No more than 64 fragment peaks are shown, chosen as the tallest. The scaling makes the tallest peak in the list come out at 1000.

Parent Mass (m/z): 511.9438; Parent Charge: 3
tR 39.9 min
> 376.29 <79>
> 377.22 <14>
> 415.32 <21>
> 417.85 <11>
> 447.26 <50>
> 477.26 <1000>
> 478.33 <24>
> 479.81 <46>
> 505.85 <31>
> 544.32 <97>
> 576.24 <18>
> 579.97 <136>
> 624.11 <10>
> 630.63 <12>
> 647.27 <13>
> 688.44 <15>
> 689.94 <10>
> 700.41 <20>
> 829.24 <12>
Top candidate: (tmt)-EGGGAVEEEAK(tmt)
How sure: secure
Elemental formula: C59[13C]8H110N14[15N]2O24 | Calculated monoisotopic mass: 1532.8088 Da | Intensity explained: 29% | Bonds covered: 5 of 10 | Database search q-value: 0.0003 | From protein: SWI/SNF complex subunit SMARCC2 (Smarcc2, Q6PDG5) | Precursor neutral mass: 1532.810 Da
Fragment matches: [(376.29, "y(1)"), (447.26, "y(2)"), (700.41, "b(6)"), (415.32, "b(7)++"), (479.81, "b(8)++"), (544.32, "b(9)++"), (579.97, "b(10)++"), (377.22, "y(1) iso1")]

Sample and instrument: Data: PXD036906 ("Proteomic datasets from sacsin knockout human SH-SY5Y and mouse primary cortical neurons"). Material from Mus musculus was analysed. Proteins were digested with trypsin. How were the ions fragmented? By CID. Fragment masses are of low resolution, good to about 0.5 m/z.